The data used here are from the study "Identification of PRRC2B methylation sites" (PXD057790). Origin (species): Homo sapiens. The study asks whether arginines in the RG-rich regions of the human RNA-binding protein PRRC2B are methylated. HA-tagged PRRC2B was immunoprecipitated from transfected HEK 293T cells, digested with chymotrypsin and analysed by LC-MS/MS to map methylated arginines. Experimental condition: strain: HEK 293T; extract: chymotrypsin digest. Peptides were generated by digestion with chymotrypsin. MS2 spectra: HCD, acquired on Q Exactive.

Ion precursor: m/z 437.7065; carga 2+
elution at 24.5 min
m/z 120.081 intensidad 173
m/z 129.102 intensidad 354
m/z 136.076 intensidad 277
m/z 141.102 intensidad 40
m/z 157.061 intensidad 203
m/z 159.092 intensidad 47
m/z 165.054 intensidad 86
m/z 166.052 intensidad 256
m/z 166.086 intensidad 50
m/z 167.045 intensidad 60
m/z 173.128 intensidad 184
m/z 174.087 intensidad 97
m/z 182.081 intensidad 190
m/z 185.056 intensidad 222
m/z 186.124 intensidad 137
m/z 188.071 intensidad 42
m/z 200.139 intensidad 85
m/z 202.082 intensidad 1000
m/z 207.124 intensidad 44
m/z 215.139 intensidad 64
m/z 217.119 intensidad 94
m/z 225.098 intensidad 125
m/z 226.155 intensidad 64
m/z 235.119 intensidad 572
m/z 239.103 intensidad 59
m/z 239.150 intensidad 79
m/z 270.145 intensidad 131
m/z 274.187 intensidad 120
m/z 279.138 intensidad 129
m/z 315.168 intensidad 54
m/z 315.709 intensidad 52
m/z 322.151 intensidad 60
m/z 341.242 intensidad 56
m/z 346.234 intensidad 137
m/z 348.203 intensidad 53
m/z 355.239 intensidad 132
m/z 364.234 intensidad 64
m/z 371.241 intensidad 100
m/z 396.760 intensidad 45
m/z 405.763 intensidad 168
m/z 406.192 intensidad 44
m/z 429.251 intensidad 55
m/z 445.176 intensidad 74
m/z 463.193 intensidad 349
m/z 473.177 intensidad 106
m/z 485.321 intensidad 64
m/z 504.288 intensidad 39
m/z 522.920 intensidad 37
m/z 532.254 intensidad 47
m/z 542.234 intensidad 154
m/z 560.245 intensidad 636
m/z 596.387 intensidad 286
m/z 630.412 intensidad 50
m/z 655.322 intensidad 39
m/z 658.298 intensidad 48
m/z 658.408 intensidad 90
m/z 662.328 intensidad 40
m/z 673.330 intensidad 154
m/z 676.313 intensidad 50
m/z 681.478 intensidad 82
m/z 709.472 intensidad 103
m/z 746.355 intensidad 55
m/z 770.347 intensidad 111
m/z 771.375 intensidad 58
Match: SNLPHSGY, 0.99
Modifications: none; Chemical formula: C38H55N11O13; Calculated mass: 873.3981 Da; Mass error: +0.4 ppm; Bonds covered: 5 of 7; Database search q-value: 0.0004; Protein: Matrin-3 (MATR3, P43243); Location: 501-508; Residues whose order the peaks leave open: S1-N2, H5-S6
Peak annotations:
  202.08 b2
  560.25 y5
  235.12 int PH
  463.19 y4
  136.08 Y immonium
  185.06 b2-NH3
  182.08 y1
  542.23 y5-H2O
  673.33 y6
  225.10 int HS
  770.35 y7-NH3
  174.09 a2
  322.15 int PHS
  239.10 y2
  315.17 b3
  348.20 int LPH
  532.25 b5-NH3
  207.12 int PH-CO
  655.32 y6-H2O